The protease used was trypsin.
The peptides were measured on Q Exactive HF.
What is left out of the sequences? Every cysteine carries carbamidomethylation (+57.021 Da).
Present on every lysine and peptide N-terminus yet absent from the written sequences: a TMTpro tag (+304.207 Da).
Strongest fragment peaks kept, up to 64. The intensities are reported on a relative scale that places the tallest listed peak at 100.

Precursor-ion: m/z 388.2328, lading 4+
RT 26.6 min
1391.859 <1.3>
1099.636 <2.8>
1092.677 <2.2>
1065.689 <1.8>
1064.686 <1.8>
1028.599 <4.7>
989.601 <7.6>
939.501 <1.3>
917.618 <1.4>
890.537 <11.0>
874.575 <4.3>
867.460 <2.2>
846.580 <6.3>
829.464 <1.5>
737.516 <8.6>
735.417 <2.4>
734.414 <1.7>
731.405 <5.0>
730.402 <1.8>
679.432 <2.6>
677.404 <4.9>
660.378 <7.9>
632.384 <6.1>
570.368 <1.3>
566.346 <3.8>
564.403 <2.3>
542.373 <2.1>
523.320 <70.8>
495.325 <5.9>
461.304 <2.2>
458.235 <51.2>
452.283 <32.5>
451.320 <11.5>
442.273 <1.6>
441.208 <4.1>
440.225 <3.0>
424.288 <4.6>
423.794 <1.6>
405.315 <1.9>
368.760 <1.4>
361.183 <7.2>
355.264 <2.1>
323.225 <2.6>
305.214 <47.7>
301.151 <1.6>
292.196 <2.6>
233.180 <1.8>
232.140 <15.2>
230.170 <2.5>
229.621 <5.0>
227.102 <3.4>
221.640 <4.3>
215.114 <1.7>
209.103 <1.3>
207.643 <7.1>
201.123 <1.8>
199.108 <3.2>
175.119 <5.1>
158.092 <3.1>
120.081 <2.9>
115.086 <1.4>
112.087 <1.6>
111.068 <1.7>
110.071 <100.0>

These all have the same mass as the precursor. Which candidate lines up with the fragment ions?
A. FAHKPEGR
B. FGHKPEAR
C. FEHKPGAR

A. Matches among the b and y ions: 10 for A, 2 for B and 2 for C.

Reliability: very high, 99%
Peaks accounted for: y1 175.119, y2 232.140, y3 361.183, y4 458.235, y4²⁺ 229.621, y5 890.537, b1 452.283, b2 523.320, b3 660.378, b4 1092.677, y1-NH3 158.092, y2-NH3 215.114, y4-H2O 440.225, y4-NH3 441.208, a1 424.288, a2 495.325, a3 632.384, a4 1064.686, int(PE-CO) 199.108, int(AH) 209.103, int(PE) 227.102, int(HK-CO) 542.373, int(HK) 570.368, immonium H 110.071, immonium R-NH3 112.087, immonium F 120.081, cleaved tag 305.214, a4 isotope 1065.689